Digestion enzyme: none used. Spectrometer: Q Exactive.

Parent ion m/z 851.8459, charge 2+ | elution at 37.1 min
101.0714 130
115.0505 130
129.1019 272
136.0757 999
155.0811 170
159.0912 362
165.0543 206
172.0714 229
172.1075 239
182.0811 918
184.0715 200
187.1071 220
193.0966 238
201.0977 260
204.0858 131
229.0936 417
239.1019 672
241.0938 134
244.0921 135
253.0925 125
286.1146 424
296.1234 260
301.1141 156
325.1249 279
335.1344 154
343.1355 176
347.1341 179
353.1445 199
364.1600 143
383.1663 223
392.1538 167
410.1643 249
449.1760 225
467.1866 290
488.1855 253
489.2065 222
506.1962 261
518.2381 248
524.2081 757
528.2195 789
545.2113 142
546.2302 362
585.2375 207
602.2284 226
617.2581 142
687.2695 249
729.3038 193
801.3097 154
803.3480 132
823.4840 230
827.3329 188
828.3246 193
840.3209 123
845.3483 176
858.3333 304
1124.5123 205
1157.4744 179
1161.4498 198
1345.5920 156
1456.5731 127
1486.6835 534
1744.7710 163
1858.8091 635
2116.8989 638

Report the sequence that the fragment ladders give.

At charge 2+, a precursor m/z of 851.8459 gives a neutral mass of 1701.677 Da.

y series, read from the C-terminus, beginning at water plus a proton (19.018):
y1 182.0811: +163.0633 = Y
y2 239.1019: +57.0208 = G
y3 296.1234: +57.0215 = G
y4 353.1445: +57.0211 = G
y5 410.1643: +57.0198 = G
y6 467.1866: +57.0223 = G
y7 524.2081: +57.0215 = G
y8 687.2695: +163.0614 = Y
y? 801.3097: +114.0402 = possibly N, or G + G
y? 858.3333: +57.0236 = G
Remainder from the last y ion to MH+: 844.35 = an unread stretch

b-ion series, N-terminus onward, starting at 1.007 (a proton):
b? 115.0505: +114.0432 = possibly N, or G + G
b? 172.0714: +57.0209 = G
b? 229.0936: +57.0222 = G
b? 383.1663: +154.0727 = maybe G + P; order not shown
b? 546.2302: +163.0639 = Y
b? 845.3483: +299.1181 = an unread stretch

These singly charged ions give only part of the sequence: <114.0432>GG<154.0727>Y<299.1181>G<114.0402>YGGGGGGY.

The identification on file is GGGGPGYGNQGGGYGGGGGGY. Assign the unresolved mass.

114.0432 Da is GG, whose residues add up to 114.043.
154.0727 Da is PG, whose residues add up to 154.074.
299.1181 Da is GNQ, whose residues add up to 299.123.
114.0402 Da is GG, whose residues add up to 114.043.
Its calculated mass is 1701.677 Da, and the precursor gives 1701.677.

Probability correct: 0.99
What each peak is:
| m/z | ion |
|---|---|
| 182.0811 | y1 |
| 239.1019 | y2 |
| 296.1234 | y3 |
| 353.1445 | y4 |
| 410.1643 | y5 |
| 467.1866 | y6 |
| 524.2081 | y7 |
| 687.2695 | y8 |
| 801.3097 | y10 |
| 858.3333 | y11 |
| 115.0505 | b2 |
| 172.0714 | b3 |
| 229.0936 | b4 |
| 383.1663 | b6 |
| 546.2302 | b7 |
| 845.3483 | b10 |
| 335.1344 | y4-H2O |
| 528.2195 | b7-H2O |
| 585.2375 | b8-H2O |
| 827.3329 | b10-H2O |
| 828.3246 | b10-NH3 |
| 201.0977 | a4 |
| 518.2381 | a7 |
| 155.0811 | int. GP |
| 392.1538 | int. GYGN |
| 489.2065 | int. PGYGN |
| 101.0714 | immonium Q |
| 136.0757 | immonium Y |